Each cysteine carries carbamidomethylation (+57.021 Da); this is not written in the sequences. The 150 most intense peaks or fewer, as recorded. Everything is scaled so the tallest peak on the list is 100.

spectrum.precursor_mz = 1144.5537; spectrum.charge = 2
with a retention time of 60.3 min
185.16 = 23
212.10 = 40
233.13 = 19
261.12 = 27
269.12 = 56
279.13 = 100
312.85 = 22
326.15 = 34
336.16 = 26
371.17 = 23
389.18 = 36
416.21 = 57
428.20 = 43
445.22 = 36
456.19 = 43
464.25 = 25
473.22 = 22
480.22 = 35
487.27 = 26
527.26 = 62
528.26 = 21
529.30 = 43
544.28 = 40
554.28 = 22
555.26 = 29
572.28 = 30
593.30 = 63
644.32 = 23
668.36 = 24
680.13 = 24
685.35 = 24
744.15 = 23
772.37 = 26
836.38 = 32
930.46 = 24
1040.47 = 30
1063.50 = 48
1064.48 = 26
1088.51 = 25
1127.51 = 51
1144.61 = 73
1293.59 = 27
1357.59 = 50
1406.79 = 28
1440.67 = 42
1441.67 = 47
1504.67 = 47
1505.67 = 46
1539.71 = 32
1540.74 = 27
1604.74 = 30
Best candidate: LVGPNGFVFTESGFGADIGM[+15.9949]EK
Confidence in the match: strong
Modifications: oxidation on M20 | Molecular formula: C103H154N24O33S | Calculated monoisotopic mass: 2287.0831 Da | Precursor neutral mass: 2287.093 Da
Explained peaks: a2 at 185.16 | internal GPN at 269.12 | internal GPNG at 326.15 | b5-NH3 at 464.25 | y4 at 480.22 | y5-CH4SO at 529.30 | y5 at 593.30 | y8 at 836.38 | y10 at 1040.47 | y11 at 1127.51 | y13-CH4SO at 1293.59 | y13 at 1357.59 | y14-CH4SO at 1440.67 | y14-CH4SO isotope at 1441.67 | y14 at 1504.67 | y14 isotope at 1505.67

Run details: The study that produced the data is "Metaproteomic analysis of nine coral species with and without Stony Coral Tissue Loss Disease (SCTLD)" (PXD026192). Experimental condition: organism: Meandrina meandrites; material: coral nubbin (tissue with skeleton). The digesting enzyme was trypsin. The measurements were made on Orbitrap Fusion Lumos.